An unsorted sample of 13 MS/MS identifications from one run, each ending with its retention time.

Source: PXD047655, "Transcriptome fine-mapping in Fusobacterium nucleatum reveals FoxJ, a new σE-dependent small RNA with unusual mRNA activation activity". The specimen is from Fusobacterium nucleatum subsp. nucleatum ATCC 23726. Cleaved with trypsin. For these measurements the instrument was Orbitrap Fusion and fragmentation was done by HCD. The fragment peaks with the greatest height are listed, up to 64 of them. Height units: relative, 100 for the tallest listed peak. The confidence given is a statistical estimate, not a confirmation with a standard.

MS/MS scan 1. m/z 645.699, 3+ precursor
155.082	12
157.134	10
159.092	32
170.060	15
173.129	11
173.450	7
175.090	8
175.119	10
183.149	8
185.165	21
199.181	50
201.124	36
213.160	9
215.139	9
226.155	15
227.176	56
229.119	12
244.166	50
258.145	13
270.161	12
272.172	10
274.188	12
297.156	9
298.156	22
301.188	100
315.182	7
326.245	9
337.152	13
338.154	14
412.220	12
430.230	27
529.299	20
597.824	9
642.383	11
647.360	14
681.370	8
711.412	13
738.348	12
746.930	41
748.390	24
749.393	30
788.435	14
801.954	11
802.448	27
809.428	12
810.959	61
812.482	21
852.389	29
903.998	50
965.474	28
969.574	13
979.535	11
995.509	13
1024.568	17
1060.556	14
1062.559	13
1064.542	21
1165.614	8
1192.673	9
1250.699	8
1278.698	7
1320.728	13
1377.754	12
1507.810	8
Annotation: 155.082: GP internal; 159.092: imm. W; 185.165: VI-CO internal; 201.124: VE-CO internal; 213.160: VI internal; 226.155: y2-H2O; 229.119: VE internal; 244.166: y2; 298.156: b2-NH3; 301.188: y3; 315.182: b2; 412.220: y4-H2O; 430.230: y4; 529.299: y5; 597.824: b11²⁺; 642.383: y6; 647.360: b12²⁺; 711.412: y14²⁺; 746.930: y15²⁺; 801.954: y16-H2O²⁺; 802.448: y16-NH3²⁺; 810.959: y16²⁺; 812.482: y8; 903.998: y17²⁺; 1024.568: y10
Candidate sequences:
- KWQAAGRLPDAVIVEGPK - 0.99
Retention time: 75.2 min

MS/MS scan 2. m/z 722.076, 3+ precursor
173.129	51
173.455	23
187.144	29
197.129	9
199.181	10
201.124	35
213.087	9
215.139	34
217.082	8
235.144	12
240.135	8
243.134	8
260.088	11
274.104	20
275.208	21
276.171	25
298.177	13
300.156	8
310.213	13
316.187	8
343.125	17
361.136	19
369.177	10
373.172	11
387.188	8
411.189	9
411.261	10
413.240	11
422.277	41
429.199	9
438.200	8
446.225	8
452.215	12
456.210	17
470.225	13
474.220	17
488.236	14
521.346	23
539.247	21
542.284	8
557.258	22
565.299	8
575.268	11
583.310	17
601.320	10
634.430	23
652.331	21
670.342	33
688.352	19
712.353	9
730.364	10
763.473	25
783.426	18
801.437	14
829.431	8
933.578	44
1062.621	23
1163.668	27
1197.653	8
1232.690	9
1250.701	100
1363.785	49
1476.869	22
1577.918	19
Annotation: 173.129: a2; 187.144: TL-CO internal; 197.129: TL-H2O internal; 201.124: b2; 215.139: TL internal; 217.082: DT internal; 240.135: b3-H2O; 243.134: IE internal; 260.088: SGD internal; 274.104: GDT internal; 275.208: y2; 276.171: FK internal; 298.177: TLT-H2O internal; 300.156: EGI internal; 316.187: TLT internal; 361.136: SGDT internal; 373.172: b4; 387.188: GDTL internal; 413.240: GIEL internal; 422.277: y3; 429.199: EGIE internal; 446.225: a5; 456.210: b5-H2O; 474.220: b5; 521.346: y4; 634.430: y5; 670.342: b7-H2O; 688.352: b7; 763.473: y6; 783.426: b8-H2O; 801.437: b8; 933.578: y8; 1062.621: y9; 1163.668: y10; 1232.690: y11-H2O; 1250.701: y11; 1363.785: y12; 1476.869: y13; 1577.918: y14
Candidate sequences:
- LSGDTLTLISTEGIELVFKK - 0.99
Retention time: 131.4 min

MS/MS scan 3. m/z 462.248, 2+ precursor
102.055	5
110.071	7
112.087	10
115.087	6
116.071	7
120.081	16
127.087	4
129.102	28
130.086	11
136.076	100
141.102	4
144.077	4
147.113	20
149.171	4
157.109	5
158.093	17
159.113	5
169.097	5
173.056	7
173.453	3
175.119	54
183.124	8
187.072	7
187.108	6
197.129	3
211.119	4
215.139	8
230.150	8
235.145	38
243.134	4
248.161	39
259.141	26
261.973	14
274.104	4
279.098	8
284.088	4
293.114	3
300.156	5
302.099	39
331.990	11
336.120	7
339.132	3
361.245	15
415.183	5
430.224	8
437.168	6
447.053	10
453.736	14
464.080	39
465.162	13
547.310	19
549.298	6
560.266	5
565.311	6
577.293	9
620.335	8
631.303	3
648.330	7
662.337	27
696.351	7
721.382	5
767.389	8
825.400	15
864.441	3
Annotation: 112.087: imm. R-NH3; 120.081: imm. F; 157.109: y1-H2O; 158.093: y1-NH3; 175.119: y1; 211.119: b2-NH3; 259.141: y2-NH3; 430.224: b4; 453.736: parent-NH3²⁺; 549.298: a5; 560.266: b5-NH3; 565.311: y5; 577.293: b5; 620.335: a6; 631.303: b6-NH3; 648.330: b6; 696.351: y6; 767.389: y7
Candidate sequences:
- RAMAFATR - 0.99
Retention time: 39.2 min

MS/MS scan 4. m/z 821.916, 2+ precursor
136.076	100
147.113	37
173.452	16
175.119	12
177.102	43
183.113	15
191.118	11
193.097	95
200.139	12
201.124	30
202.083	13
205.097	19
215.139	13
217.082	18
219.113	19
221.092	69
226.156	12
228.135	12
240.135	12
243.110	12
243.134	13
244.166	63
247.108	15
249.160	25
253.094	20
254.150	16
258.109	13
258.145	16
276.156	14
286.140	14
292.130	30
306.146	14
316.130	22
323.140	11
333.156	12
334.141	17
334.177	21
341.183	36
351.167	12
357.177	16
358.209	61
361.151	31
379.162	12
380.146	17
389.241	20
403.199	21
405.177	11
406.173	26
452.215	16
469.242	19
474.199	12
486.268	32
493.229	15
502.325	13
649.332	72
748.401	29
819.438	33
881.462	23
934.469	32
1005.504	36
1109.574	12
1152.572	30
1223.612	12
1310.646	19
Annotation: 136.076: imm. Y; 147.113: y1; 183.113: IS-H2O internal; 191.118: AF-CO internal; 193.097: a2; 201.124: IS internal; 219.113: AF internal; 221.092: b2; 226.156: y2-H2O; 243.110: QN internal; 244.166: y2; 292.130: YQ internal; 306.146: SAF internal; 333.156: FAN internal; 334.177: b3; 341.183: y3-NH3; 358.209: y3; 403.199: b4-H2O; 406.173: YQN internal; 469.242: y4-NH3; 486.268: y4; 649.332: y5; 748.401: y6; 819.438: y7
Candidate sequences:
- GYISAFANAVYQNPK - 0.99
Retention time: 95.2 min

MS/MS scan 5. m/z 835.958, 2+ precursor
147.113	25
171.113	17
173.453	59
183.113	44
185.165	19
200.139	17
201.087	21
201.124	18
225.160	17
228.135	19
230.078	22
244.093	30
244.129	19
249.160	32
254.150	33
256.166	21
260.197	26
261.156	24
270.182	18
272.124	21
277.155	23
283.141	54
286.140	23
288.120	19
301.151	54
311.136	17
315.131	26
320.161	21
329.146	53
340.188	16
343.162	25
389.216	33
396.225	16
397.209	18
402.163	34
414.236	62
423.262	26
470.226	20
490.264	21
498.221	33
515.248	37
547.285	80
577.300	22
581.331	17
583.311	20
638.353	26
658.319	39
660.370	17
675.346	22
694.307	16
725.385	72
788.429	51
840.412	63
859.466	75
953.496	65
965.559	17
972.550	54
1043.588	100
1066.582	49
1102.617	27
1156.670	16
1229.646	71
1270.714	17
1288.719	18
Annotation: 147.113: y1; 183.113: b2-H2O; 201.124: b2; 244.129: y2-NH3; 254.150: b3-H2O; 256.166: ALA internal; 261.156: y2; 288.120: SAE internal; 315.131: AEN internal; 389.216: y4; 402.163: SAEN internal; 490.264: y5; 498.221: b5-NH3; 515.248: b5; 547.285: y6; 658.319: y7-NH3; 675.346: y7; 788.429: y8; 859.466: y9; 972.550: y10; 1043.588: y11; 1156.670: y12; 1270.714: y13
Candidate sequences:
- ISAENIALALQGTGANK - 0.99
Looks chimeric with: IGDGVYLLDSGGTYLK, 2+, precursor 835.94. Ions: 171.113: b2; 260.197: y2; 286.140: b3; 343.162: b4; 423.262: y3; 581.331: y5; 638.353: y6; 725.385: y7; 840.412: y8; 953.496: y9; 1066.582: y10; 1229.646: y11
Retention time: 98.0 min

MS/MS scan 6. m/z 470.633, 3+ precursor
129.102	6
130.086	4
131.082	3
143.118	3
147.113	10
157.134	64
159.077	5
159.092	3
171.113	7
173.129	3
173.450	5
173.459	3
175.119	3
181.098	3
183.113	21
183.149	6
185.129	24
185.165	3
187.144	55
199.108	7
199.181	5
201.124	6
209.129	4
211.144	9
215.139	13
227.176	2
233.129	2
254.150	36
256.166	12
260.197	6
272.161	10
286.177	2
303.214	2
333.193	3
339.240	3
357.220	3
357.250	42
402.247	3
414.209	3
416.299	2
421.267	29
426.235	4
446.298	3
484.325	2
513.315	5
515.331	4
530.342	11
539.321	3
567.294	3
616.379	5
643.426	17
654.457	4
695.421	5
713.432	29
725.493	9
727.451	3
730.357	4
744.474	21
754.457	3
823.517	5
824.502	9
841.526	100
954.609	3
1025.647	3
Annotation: 129.102: y1-H2O; 130.086: y1-NH3; 131.082: SA-CO internal; 147.113: y1; 157.134: a2; 159.077: SA internal; 171.113: PT-CO internal; 173.129: LS-CO internal; 181.098: PT-H2O internal; 183.113: LS-H2O internal; 183.149: IP-CO internal; 185.129: b2; 187.144: TI-CO internal; 199.108: PT internal; 199.181: LL-CO internal; 201.124: LS internal; 211.144: IP internal; 215.139: TI internal; 227.176: LL internal; 254.150: LSA-H2O internal; 272.161: LSA internal; 303.214: y2; 416.299: y3; 421.267: y7²⁺; 426.235: PTIN internal; 513.315: y4-NH3; 530.342: y4; 539.321: PTINI internal; 643.426: y5; 695.421: PTINIR internal; 727.451: y6-NH3; 744.474: y6; 823.517: y7-H2O; 824.502: y7-NH3; 841.526: y7; 954.609: y8; 1025.647: y9
Candidate sequences:
- ALLSAIPTINIRK - 0.98
Retention time: 91.8 min

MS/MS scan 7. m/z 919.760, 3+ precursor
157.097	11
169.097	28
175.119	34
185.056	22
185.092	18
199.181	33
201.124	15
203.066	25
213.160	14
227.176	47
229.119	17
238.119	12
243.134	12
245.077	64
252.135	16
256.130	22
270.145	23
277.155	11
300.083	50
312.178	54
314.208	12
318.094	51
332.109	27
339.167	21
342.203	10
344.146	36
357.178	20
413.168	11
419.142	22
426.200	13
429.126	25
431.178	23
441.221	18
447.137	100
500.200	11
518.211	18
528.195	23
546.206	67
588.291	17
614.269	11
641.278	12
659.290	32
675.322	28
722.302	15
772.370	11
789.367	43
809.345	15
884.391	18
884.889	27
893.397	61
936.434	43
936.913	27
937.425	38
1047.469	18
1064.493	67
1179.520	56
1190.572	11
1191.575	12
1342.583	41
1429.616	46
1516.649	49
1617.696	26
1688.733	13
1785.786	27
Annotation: 157.097: SP-CO internal; 169.097: PA internal; 175.119: y1; 185.056: b2-H2O; 185.092: SP internal; 199.181: IL-CO internal; 201.124: LS internal; 203.066: b2; 213.160: VI internal; 227.176: IL internal; 229.119: EV internal; 238.119: SPA-H2O internal; 245.077: DE internal; 252.135: PAT-H2O internal; 256.130: SPA internal; 270.145: PAT internal; 300.083: b3-H2O; 312.178: y2; 314.208: LLS internal; 318.094: b3; 332.109: SDE internal; 342.203: EVI internal; 344.146: DEV internal; 357.178: SPAT internal; 419.142: a4; 429.126: b4-H2O; 431.178: SDEV internal; 441.221: y3; 447.137: b4; 518.211: a5; 528.195: b5-H2O; 546.206: b5; 588.291: y4; 641.278: b6-H2O; 659.290: b6; 675.322: y5; 772.370: b7; 789.367: y6; 809.345: y13²⁺; 884.391: y15-H2O²⁺; 884.889: y15-NH3²⁺; 893.397: y15²⁺; 936.434: y7; 936.913: y16²⁺; 1047.469: y8-NH3; 1064.493: y8; 1179.520: y9; 1342.583: y10; 1429.616: y11; 1516.649: y12; 1617.696: y13; 1688.733: y14; 1785.786: y15
Candidate sequences:
- DSDEVILLSPATSSYDQFNSFEHR - 0.99
Retention time: 103.9 min

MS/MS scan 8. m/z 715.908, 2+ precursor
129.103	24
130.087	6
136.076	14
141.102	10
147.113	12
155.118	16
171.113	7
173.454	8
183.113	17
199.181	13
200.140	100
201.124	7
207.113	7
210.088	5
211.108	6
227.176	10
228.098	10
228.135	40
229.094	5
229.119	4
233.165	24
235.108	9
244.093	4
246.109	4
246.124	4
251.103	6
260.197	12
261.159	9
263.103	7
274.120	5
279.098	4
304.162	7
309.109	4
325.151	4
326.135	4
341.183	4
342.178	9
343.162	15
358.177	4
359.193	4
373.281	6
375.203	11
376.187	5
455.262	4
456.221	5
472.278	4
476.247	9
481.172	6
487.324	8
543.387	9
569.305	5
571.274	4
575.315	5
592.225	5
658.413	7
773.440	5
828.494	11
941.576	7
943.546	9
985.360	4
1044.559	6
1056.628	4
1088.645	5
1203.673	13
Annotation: 129.103: y1-H2O; 130.087: y1-NH3; 147.113: y1; 199.181: IL-CO internal; 200.140: a2; 201.124: ID-CO internal; 211.108: b2-NH3; 227.176: IL internal; 228.135: b2; 229.094: NN internal; 229.119: ID internal; 233.165: FL-CO internal; 235.108: DF-CO internal; 260.197: y2; 261.159: FL internal; 263.103: DF internal; 325.151: b3-H2O; 326.135: b3-NH3; 342.178: LNN internal; 343.162: b3; 373.281: y3; 375.203: FLN internal; 376.187: IDF internal; 455.262: LNNL internal; 456.221: NNLN internal; 487.324: y4; 828.494: y7; 941.576: y8; 1088.645: y9; 1203.673: y10
Candidate sequences:
- NIDFLNNLNILK - 0.99
Retention time: 118.1 min

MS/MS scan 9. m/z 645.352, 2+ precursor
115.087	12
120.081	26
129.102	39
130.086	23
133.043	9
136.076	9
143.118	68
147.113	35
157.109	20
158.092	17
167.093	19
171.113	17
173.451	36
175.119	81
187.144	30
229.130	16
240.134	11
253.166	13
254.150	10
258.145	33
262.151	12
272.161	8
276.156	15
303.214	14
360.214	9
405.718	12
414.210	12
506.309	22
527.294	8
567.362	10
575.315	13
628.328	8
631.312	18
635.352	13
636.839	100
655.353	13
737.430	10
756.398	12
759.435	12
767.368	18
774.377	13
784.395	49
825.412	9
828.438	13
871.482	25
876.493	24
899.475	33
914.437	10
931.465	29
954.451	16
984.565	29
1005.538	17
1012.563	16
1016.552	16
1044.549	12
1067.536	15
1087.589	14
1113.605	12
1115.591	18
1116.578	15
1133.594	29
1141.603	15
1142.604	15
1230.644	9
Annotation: 120.081: imm. F; 157.109: y1-H2O; 158.092: y1-NH3; 175.119: y1; 229.130: y2-NH3; 414.210: b3; 506.309: y4; 527.294: b4; 635.352: y5; 636.839: parent-NH3²⁺; 655.353: b5; 756.398: a6; 767.368: b6-NH3; 784.395: b6; 876.493: y7; 914.437: b7-NH3; 931.465: b7; 1005.538: y8; 1016.552: a8; 1044.549: b8; 1087.589: a9; 1115.591: b9; 1116.578: y9-NH3; 1133.594: y9
Candidate sequences:
- RQELQEFIAR - 0.99
Retention time: 65.4 min

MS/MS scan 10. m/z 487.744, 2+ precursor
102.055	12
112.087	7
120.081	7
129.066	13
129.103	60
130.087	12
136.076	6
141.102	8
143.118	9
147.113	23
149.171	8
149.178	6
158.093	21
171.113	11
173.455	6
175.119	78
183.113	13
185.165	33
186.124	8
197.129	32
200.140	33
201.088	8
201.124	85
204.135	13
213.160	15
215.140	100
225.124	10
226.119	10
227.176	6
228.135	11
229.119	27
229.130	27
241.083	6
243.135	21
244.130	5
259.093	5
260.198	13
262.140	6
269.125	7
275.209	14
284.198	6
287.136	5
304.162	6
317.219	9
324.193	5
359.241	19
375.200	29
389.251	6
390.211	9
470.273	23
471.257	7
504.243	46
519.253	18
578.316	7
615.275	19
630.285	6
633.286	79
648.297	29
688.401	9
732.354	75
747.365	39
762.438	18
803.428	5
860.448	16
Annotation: 102.055: a1; 112.087: imm. R-NH3; 158.093: y1-NH3; 175.119: y1; 215.140: a2; 225.124: b2-H2O; 243.135: b2; 287.136: y2-NH3; 304.162: y2; 324.193: b3-H2O; 375.200: y3; 504.243: y4; 615.275: y5-H2O; 633.286: y5; 732.354: y6
Candidate sequences:
- EIVEEAER - 0.99
Retention time: 38.0 min

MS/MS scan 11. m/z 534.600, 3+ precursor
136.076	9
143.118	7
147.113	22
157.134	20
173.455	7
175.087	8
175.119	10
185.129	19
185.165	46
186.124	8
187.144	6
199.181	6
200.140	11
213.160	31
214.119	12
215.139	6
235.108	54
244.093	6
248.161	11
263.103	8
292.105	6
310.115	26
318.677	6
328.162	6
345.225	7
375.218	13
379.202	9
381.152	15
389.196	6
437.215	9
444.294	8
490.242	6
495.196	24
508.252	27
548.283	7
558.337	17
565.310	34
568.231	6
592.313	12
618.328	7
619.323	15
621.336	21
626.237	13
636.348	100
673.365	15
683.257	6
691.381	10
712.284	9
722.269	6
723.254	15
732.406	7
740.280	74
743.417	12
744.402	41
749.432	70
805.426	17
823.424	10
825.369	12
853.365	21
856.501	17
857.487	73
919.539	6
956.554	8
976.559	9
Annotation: 147.113: y1; 157.134: LA-CO internal; 185.129: LA internal; 292.105: b3-H2O; 310.115: b3; 318.677: y5²⁺; 375.218: y6²⁺; 381.152: b4; 490.242: AFRD internal; 495.196: b5; 548.283: y4-NH3; 565.310: y4; 619.323: y5-NH3; 626.237: b6; 636.348: y5; 683.257: b7; 712.284: a8; 722.269: b8-H2O; 723.254: b8-NH3; 732.406: y6-NH3; 740.280: b8; 749.432: y6; 825.369: a9; 853.365: b9; 919.539: y8; 976.559: y9
Candidate sequences:
- DGHANMGGILAFRDK - 0.99
Retention time: 72.9 min

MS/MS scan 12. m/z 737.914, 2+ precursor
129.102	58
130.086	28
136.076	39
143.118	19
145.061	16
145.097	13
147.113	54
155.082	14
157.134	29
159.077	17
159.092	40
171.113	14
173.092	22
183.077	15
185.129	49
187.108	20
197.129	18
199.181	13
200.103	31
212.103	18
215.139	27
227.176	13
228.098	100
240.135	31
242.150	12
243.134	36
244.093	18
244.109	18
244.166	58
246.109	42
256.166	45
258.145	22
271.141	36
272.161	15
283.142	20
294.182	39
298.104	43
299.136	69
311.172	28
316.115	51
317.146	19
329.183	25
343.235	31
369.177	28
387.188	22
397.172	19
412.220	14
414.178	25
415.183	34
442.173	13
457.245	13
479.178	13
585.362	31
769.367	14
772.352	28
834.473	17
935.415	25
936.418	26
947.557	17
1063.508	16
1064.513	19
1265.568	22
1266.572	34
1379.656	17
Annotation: 129.102: y1-H2O; 130.086: y1-NH3; 136.076: imm. Y; 147.113: y1; 173.092: a2; 183.077: b2-H2O; 240.135: GSL-H2O internal; 244.166: y2; 258.145: GSL internal; 298.104: b3-H2O; 316.115: b3; 329.183: AGSL internal; 343.235: y3; 387.188: a4; 397.172: b4-H2O; 415.183: b4; 834.473: y8; 947.557: y9
Candidate sequences:
- EADVIIYAGSLVPK - 0.99
Looks chimeric with: SGTALAAVSALSDKYGEEYFK, 3+, precursor 736.37. Ions: 145.061: b2; 246.109: b3; 294.182: y2; 317.146: b4; 457.245: y3; 772.352: y6; 935.415: y7; 1063.508: y8; 1265.568: y10
Retention time: 103.3 min

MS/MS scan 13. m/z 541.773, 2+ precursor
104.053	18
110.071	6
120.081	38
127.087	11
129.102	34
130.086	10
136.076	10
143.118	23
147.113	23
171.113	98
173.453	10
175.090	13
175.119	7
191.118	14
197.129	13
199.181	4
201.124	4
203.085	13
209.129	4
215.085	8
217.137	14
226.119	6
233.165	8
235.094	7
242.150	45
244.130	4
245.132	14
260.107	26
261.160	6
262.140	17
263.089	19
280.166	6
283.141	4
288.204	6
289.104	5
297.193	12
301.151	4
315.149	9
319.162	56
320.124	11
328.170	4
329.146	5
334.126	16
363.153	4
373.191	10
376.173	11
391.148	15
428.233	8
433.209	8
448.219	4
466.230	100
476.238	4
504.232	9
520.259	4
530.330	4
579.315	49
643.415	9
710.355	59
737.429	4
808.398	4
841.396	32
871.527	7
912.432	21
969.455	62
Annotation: 104.053: imm. M; 120.081: imm. F; 129.102: y1-H2O; 130.086: y1-NH3; 143.118: a2; 147.113: y1; 171.113: b2; 175.090: AM-CO internal; 203.085: AM internal; 217.137: ML-CO internal; 233.165: LF-CO internal; 235.094: MM-CO internal; 242.150: b3; 244.130: y2-H2O; 245.132: ML internal; 260.107: GAM internal; 261.160: LF internal; 262.140: y2; 263.089: MM internal; 301.151: y3-H2O; 319.162: y3; 320.124: FGD internal; 334.126: AMM internal; 373.191: b4; 376.173: MML internal; 391.148: GAMM internal; 433.209: LFGD internal; 448.219: y4-H2O; 466.230: y4; 476.238: a5; 504.232: b5; 579.315: y5; 710.355: y6; 841.396: y7; 912.432: y8; 969.455: y9
Candidate sequences:
- LGAMMLFGDK - 0.99
Retention time: 95.1 min